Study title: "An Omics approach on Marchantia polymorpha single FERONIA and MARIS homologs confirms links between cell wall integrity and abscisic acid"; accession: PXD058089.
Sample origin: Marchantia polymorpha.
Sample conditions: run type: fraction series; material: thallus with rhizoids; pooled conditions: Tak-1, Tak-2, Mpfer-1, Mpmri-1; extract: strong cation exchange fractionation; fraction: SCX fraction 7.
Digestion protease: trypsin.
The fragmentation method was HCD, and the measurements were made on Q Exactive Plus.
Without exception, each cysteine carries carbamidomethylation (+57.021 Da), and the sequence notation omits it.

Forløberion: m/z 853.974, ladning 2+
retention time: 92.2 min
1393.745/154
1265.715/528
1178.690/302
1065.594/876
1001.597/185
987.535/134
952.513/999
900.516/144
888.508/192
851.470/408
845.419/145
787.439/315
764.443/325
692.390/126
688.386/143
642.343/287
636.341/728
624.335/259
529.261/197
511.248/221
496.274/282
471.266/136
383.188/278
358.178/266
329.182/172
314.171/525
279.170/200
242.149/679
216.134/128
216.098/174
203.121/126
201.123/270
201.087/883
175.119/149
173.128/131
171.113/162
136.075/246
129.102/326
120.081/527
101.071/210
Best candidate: AEIQSLITSKPIM(+15.99)LF, 0.95
Mods: oxidation on M13 | Chemical formula: C78H131N17O23S | Explained intensity: 78% | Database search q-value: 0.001 | Protein's organism: Marchantia polymorpha
Ions assigned: y_2+ +LF (279.170); y_5+ +PIM(+15.99) (636.341); y_6+ +K (764.443); y_7+ +S (851.470); y_8+ +T (952.513); y_9+ +I (1065.594); y_10+ +L (1178.690); y_11+ +S (1265.715); b_2+ +AE (201.087); b_3+ +I (314.171); b_5+ +QS (529.261); b_6+ +L (642.343); y_9-CH4SO+ (1001.597); y_12-H2O++ (688.386); b_5-H2O+ (511.248); b_6-H2O+ (624.335); internal SL-CO (173.128); internal SL (201.123); internal QS (216.098); internal SK (216.134); internal IQ (242.149); internal IQS (329.182); internal PIM(+15.99) (358.178); internal PIM(+15.99)L (471.266); imm(Q) (101.071); imm(F) (120.081)